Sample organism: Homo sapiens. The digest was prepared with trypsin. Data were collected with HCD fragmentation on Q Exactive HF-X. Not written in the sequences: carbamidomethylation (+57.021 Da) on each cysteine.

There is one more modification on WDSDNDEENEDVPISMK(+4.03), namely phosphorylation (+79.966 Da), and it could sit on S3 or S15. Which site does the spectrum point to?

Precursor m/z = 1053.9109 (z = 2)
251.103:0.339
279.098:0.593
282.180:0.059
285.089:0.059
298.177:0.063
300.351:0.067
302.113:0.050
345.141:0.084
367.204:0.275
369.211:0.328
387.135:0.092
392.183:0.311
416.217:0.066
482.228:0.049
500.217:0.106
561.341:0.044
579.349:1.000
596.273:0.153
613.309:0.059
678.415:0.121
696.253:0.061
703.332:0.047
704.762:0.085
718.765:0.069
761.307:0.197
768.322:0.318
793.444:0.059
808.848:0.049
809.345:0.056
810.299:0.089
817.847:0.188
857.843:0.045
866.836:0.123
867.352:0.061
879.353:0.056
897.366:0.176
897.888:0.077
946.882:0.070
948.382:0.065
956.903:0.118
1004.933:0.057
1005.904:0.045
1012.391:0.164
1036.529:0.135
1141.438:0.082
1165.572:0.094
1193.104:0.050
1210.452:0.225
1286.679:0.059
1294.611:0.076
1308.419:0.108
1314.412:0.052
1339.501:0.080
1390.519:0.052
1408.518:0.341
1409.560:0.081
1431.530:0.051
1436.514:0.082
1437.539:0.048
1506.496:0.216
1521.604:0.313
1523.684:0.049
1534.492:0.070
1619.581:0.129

The site of modification is S3; the peptide is WDS(+79.97)DNDEENEDVPISMK(+4.03). The ions y(3) at 369.211, y(5) at 579.349 and y(9) at 1036.529 fit S3 and not S15.

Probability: 0.99
Fragment assignments: 282.180 y(2), 298.177 int(PIS), 302.113 b(2), 369.211 y(3), 561.341 y(5)-H2O, 579.349 y(5), 678.415 y(6), 793.444 y(7), 1036.529 y(9), 1165.572 y(10), 1294.611 y(11), 1523.684 y(13)